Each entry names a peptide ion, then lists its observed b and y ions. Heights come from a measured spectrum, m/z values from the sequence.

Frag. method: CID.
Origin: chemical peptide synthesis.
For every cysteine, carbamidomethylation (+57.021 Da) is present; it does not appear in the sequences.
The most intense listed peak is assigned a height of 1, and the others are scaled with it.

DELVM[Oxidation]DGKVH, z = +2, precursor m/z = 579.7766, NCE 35
245.077|0.43 <b2>
255.145|0.08 <y2>
278.148|0.02 <y5(2+)>
351.666|0.17 <y6(2+)>
358.161|0.52 <b3>
383.240|0.05 <y3>
401.200|0.35 <y7(2+)>
440.262|0.25 <y4>
452.708|0.02 <b8(2+)>
457.229|0.84 <b4>
502.242|0.04 <b9(2+)>
522.263|0.47 <y9(2+)>
555.289|0.33 <y5>
604.265|0.05 <b5>
702.324|1.00 <y6>
719.292|0.09 <b6>
776.313|0.05 <b7>
801.392|0.53 <y7>
904.408|0.09 <b8>
914.476|0.14 <y8>
1003.477|0.61 <b9>

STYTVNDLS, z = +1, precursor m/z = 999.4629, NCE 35
334.161|0.01 <y3>
448.204|0.04 <y4>
453.198|0.06 <b4>
547.272|0.07 <y5>
552.266|0.16 <b5>
648.320|0.23 <y6>
666.309|0.09 <b6>
781.336|0.41 <b7>
811.383|0.17 <y7>
894.420|1.00 <b8>

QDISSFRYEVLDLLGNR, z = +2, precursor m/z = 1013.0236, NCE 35
572.352|0.34 <y5>
687.378|0.03 <y6>
747.907|0.02 <y12(2+)>
783.894|0.01 <b13(2+)>
791.423|0.02 <y13(2+)>
800.462|0.02 <y7>
834.410|0.03 <b7>
891.481|1.00 <y15(2+)>
899.531|0.06 <y8>
925.968|0.01 <b16(2+)>
997.474|0.03 <b8>
1028.573|0.01 <y9>
1126.516|0.03 <b9>
1191.637|0.05 <y10>
1225.585|0.01 <b10>
1338.669|0.02 <b11>
1453.696|0.26 <b12>
1679.864|0.01 <b14>
1850.928|0.01 <b16>